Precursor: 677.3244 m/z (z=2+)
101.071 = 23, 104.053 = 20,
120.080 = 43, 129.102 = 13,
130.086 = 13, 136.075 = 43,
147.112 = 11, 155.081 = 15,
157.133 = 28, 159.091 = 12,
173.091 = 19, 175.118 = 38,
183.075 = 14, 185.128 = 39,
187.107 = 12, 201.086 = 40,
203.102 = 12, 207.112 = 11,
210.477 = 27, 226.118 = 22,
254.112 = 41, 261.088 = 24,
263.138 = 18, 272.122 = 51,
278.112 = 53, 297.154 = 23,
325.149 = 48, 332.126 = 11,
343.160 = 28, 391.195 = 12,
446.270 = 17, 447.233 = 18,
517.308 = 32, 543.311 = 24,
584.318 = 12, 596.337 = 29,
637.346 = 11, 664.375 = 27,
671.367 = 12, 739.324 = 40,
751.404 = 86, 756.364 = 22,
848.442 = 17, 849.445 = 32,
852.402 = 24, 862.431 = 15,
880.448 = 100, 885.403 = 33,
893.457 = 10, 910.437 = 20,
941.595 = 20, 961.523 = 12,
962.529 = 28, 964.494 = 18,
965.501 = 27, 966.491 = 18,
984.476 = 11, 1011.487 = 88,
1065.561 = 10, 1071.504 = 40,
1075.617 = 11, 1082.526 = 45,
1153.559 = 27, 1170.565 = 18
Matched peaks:
y1 +R: 175.118
y4 +SAL: 446.270
y5 +A: 517.308
y6 +F: 664.375
y7 +S: 751.404
y8 +E: 880.448
y9 +M: 1011.487
y10 +A: 1082.526
y11 +A: 1153.559
b2 +EA: 201.086
b3 +A: 272.122
b4 +A: 343.160
y8-H2O: 862.431
b2-H2O: 183.075
b3-H2O: 254.112
b4-H2O: 325.149
a2: 173.091
internal AL-CO: 157.133
internal AL: 185.128
internal ME: 261.088
internal AME: 332.126
Imm-M: 104.053
Imm-F: 120.080
Interpretation: EAAAMESFASALR, very strong, 99%
Formula: C57H92N16O20S | Calculated monoisotopic mass: 1352.6395 Da | Mass error: -3.8 ppm | Cleavages seen: 9 of 12 | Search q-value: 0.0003 | Order not shown by the fragments: E1-A2, S10-L12
Likely also present: IMAHAIQQAVLLGYNEEK, 3+, precursor 676.69. Ions: y1 147.112, b6 637.346, y6 739.324, y7 852.402, b8 893.457, b9 964.494

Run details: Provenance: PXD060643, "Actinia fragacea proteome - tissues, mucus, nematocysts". Species: Actinia fragacea. The enzyme used for digestion was trypsin. The instrument in this experiment was Q Exactive HF.